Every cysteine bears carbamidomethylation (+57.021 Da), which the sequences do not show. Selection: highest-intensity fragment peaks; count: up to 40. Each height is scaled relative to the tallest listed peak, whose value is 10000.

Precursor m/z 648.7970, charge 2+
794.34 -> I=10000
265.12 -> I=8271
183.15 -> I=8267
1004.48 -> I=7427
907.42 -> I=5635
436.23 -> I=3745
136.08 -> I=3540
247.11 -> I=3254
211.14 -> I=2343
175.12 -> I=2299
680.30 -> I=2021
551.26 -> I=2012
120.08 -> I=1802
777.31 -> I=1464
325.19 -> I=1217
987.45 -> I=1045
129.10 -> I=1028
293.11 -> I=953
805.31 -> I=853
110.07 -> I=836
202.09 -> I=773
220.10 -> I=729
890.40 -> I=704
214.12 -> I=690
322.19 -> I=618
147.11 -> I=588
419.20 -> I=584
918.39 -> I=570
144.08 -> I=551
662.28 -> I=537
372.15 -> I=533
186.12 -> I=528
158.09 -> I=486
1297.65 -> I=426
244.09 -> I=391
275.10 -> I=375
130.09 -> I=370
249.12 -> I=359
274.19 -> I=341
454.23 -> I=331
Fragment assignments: 120.08: imm F | 136.08: imm Y | 158.09: y1-NH3 | 175.12: y1 | 183.15: PL-CO internal | 211.14: PL internal | 244.09: NE internal | 265.12: a2 | 275.10: b2-H2O | 293.11: b2 | 322.19: y2 | 325.19: PLN internal | 372.15: b3-H2O | 419.20: y3-NH3 | 436.23: y3 | 454.23: PLNE internal | 551.26: y4 | 662.28: y5-H2O | 680.30: y5 | 777.31: y6-NH3 | 794.34: y6 | 890.40: y7-NH3 | 907.42: y7 | 987.45: y8-NH3 | 1004.48: y8
Candidates: {"EYPLNEDNFR": 0.99}
PTMs: none | Formula: C57H81N15O20 | Precursor error: +0.9 ppm | Bond coverage: 8 of 9 | Order taken from the database: E1-Y2

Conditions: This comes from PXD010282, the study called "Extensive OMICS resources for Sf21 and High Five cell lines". The study covers Spodoptera frugiperda and Trichoplusia ni. Conditions of this sample: strain: Sf21; material: cells; extract: tryptic peptides, high pH reversed-phase prefractionated; method: MaxQuant Andromeda peak list, HCD FTMS. The proteins underwent trypsin digestion. These are deconvoluted peaks, so an ion of higher charge, the precursor included, can appear at its 1+ m/z.